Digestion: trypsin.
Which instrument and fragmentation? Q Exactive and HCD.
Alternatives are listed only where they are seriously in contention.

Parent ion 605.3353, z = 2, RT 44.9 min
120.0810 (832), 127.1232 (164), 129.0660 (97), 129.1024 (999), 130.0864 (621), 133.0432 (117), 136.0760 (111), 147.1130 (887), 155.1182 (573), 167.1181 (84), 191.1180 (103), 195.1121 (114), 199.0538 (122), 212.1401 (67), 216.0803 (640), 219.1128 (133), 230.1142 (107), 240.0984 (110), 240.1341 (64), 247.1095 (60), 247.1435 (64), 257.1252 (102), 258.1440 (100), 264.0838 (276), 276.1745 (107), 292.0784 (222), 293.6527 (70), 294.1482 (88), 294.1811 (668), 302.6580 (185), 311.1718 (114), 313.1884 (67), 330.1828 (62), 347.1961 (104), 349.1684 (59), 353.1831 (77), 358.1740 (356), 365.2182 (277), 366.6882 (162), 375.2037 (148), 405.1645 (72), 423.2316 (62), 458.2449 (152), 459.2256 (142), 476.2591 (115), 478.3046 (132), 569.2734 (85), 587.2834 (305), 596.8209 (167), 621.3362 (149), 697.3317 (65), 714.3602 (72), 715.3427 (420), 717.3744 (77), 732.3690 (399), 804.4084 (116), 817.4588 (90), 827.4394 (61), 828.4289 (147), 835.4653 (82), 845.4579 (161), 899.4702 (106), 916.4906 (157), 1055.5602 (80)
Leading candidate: [+26.0157]-KGYTQQLAFK (0.90)
PTMs: an acetaldehyde adduct on the N-terminus; Theoretical neutral mass: 1208.6554 Da; Bonds covered: 9 of 9; Neutral mass: 1208.656 Da; Residues the ladder does not order: none
Fragment assignments:
- y(1)-H2O, 129.1024
- y(1), 147.1130
- F immonium, 120.0810
- y(2), 294.1811
- y(1)-NH3, 130.0864
- b(1), 155.1182
- b(6)-NH3, 715.3427
- b(6), 732.3690
- b(3)-NH3, 358.1740
- b(5)-NH3, 587.2834
- y(3), 365.2182
- b(5)^2+, 302.6580
- p-NH3^2+, 596.8209
- a(1), 127.1232
- b(6)^2+, 366.6882
- b(7), 845.4579
- b(8), 916.4906
- b(4)-H2O, 458.2449
- b(3), 375.2037
- b(7)-NH3, 828.4289
- b(4)-NH3, 459.2256
- internal AF, 219.1128
- y(4), 478.3046
- b(4), 476.2591
- b(2)-NH3, 195.1121
- Y immonium, 136.0760
- internal TQ, 230.1142
- b(8)-NH3, 899.4702
- internal AF-CO, 191.1180
- internal QQ, 257.1252
- y(7)-H2O, 817.4588
- b(5)-NH3^2+, 294.1482
- y(7), 835.4653
- y(9), 1055.5602
- b(6)-H2O, 714.3602
- b(5)-H2O^2+, 293.6527
- b(2), 212.1401
- internal QLA, 313.1884
- b(7)^2+, 423.2316
- b(7)-H2O, 827.4394